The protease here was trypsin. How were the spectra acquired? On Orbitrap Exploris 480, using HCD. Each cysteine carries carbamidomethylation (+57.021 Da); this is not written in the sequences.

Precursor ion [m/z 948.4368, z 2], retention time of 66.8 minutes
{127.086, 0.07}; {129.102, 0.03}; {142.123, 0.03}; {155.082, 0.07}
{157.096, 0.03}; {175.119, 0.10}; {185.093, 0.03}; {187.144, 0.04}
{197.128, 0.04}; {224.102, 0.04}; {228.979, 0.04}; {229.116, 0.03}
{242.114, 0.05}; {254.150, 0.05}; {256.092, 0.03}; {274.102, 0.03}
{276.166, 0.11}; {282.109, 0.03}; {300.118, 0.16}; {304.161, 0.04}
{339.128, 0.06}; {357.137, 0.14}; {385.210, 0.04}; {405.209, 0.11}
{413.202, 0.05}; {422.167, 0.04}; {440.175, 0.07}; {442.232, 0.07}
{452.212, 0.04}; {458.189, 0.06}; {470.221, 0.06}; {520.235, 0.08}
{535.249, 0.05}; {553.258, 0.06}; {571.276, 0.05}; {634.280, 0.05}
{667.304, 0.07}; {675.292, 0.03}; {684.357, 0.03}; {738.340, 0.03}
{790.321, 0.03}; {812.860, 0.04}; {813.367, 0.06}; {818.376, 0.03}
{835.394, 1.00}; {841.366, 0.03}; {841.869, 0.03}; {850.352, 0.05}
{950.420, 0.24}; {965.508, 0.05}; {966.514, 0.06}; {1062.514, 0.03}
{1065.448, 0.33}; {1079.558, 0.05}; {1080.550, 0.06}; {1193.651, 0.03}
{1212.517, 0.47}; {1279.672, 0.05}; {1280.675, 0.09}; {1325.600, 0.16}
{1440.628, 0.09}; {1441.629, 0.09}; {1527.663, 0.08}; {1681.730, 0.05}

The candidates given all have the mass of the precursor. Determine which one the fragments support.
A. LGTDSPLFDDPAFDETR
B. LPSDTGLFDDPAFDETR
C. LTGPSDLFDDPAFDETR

C fits best. Counting the matched b and y ions gives 14 for A, 14 for B and 18 for C.

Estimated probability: 0.99
Fragment ions:
internal GP-CO: 127.09
internal GP: 155.08
internal PS-CO: 157.10
y1: 175.12
internal PS: 185.09
a2: 187.14
b2-H2O: 197.13
internal GPS-H2O: 224.10
internal DL: 229.12
internal GPS: 242.11
b3-H2O: 254.15
y2: 276.17
internal PSD-H2O: 282.11
internal PSD: 300.12
internal GPSD: 357.14
y3: 405.21
internal PSDL: 413.20
y4: 520.24
b6-H2O: 553.26
b6: 571.28
y5: 667.30
b7: 684.36
y6: 738.34
y14++: 812.86
y14++ iso1: 813.37
y7: 835.39
y15++: 841.37
y15++ iso1: 841.87
y8: 950.42
y9: 1065.45
y10: 1212.52
y11: 1325.60
y12: 1440.63
y12 iso1: 1441.63
y13: 1527.66
y15: 1681.73